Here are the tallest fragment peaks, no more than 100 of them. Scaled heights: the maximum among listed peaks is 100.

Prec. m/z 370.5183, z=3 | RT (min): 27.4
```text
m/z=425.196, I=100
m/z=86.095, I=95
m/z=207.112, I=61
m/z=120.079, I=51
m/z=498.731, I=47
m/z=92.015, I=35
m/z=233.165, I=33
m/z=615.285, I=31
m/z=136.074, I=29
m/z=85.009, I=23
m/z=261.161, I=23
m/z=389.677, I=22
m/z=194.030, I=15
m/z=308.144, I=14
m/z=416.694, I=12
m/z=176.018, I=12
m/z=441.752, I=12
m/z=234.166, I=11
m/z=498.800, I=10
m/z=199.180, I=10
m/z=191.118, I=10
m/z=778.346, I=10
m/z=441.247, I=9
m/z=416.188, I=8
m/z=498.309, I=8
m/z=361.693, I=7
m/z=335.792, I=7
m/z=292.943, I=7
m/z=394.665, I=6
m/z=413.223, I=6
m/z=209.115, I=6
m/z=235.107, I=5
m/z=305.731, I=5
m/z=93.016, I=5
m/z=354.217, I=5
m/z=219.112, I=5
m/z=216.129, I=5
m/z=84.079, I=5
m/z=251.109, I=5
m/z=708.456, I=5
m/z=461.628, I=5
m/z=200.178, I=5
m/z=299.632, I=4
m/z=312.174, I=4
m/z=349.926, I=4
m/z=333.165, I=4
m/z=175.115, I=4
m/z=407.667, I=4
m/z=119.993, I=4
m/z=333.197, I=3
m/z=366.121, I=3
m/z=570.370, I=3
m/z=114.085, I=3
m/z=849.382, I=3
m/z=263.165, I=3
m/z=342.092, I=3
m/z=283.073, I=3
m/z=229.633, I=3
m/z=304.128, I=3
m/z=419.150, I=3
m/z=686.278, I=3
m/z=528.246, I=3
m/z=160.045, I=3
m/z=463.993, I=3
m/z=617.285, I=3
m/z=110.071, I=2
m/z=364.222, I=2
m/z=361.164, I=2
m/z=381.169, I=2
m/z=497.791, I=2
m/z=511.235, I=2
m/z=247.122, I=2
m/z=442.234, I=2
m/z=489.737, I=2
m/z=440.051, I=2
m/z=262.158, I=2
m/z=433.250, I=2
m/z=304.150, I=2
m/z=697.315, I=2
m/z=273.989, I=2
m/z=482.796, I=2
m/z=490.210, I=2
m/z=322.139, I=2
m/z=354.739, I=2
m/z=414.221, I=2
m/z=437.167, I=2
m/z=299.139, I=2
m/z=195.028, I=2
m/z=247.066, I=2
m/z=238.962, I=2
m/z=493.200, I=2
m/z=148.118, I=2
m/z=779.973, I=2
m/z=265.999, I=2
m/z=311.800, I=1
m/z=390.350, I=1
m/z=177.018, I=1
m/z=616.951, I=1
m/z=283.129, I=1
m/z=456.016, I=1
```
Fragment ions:
- y1, 175.115
- y2, 312.174
- y3, 413.223
- y3++, 207.112
- y4, 528.246
- y5, 615.285
- y5++, 308.144
- y6, 778.346
- y6++, 389.677
- y7, 849.382
- y7++, 425.196
- y8++, 498.731
- b2, 261.161
- b6, 697.315
- y4-NH3, 511.235
- y5-H2O++, 299.139
- y5-NH3++, 299.632
- y6-NH3++, 381.169
- y7-H2O++, 416.188
- y8-NH3++, 490.210
- a2, 233.165
- internal FA-CO, 191.118
- internal FA, 219.112
- internal AY, 235.107
- internal AYS-H2O, 304.128
- internal AYS, 322.139
- internal AYSD, 437.167
- imm. L/I, 86.095
- imm. H, 110.071
- imm. F, 120.079
- imm. Y, 136.074
Match: LFAYSDTHR, very high
Modified residues: none; Calculated monoisotopic mass: 1108.5302 Da; Mass error: +2.6 ppm; Matched intensity: 64%; Cleavages seen: 8 of 8; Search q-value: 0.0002; Protein: Catalase (A0A6G8IRL7); Protein positions: 345-353; Neutral mass: 1108.533 Da; Residues whose order the peaks leave open: none

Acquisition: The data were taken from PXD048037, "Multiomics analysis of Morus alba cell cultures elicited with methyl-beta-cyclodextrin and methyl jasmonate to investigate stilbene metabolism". Species of origin: Morus alba. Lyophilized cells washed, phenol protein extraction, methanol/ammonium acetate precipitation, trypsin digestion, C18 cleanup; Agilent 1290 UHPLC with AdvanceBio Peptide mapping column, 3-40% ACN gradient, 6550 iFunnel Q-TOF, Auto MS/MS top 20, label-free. Conditions of this sample: material: suspension culture cells; extract: total protein, phenol extraction, tryptic digest; time: 72 h. Cleaved with trypsin. Instrument: 6550 iFunnel Q-TOF LC/MS; fragmentation: CID.